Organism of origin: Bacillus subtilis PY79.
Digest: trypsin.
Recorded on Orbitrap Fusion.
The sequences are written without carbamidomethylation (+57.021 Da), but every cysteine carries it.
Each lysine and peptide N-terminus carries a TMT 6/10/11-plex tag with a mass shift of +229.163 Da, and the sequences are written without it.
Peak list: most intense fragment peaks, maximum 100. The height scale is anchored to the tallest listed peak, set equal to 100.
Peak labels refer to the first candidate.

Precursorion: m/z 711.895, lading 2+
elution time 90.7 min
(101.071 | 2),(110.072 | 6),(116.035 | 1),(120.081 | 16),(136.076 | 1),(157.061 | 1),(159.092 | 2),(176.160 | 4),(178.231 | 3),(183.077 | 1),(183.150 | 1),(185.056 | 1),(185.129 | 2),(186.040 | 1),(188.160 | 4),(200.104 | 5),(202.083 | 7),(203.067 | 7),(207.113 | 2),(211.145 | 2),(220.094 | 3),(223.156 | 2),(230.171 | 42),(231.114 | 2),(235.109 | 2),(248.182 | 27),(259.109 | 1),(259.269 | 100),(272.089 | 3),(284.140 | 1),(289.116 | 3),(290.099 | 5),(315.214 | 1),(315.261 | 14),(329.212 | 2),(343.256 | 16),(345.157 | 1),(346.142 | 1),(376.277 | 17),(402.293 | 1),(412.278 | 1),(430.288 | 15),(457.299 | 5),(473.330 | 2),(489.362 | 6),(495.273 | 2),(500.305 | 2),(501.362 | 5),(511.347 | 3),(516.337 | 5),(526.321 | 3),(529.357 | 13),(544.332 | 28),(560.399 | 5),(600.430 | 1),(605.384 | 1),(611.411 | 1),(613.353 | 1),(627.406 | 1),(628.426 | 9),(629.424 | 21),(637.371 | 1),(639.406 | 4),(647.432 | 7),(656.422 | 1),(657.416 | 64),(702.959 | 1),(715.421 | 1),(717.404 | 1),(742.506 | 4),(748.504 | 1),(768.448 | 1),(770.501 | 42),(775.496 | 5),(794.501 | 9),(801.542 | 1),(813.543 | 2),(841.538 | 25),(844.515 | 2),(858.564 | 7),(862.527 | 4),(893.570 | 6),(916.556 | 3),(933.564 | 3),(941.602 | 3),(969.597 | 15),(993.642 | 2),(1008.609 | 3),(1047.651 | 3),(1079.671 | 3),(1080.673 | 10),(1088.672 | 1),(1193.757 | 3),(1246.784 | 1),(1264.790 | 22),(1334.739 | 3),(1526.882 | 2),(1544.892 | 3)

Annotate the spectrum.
{"y2": 220.094, "b1": 343.256, "b2": 457.299, "b3": 544.332, "b4": 657.416, "b5": 770.501, "b6": 841.538, "b7": 969.597, "y2-H2O": 202.083, "y2-NH3": 203.067, "y3-H2O": 289.116, "y3-NH3": 290.099, "b3-H2O": 526.321, "b4-H2O": 639.406, "a1": 315.261, "a3": 516.337, "a4": 629.424, "a5": 742.506, "a6": 813.543, "a7": 941.602, "Imm-Q": 101.071, "Imm-F": 120.081, "whole tag": 230.171}

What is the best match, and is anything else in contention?
1. INSLIAQFSNS (0.99)
Probably mixed in: ISVVFSALK (2+), giving y1 376.277, b2 430.288, y2 489.362, b3 529.357, y3 560.399, b4 628.426, y4 647.432, b5 775.496, y5 794.501, b6 862.527, y6 893.570, b7 933.564, y8 1079.671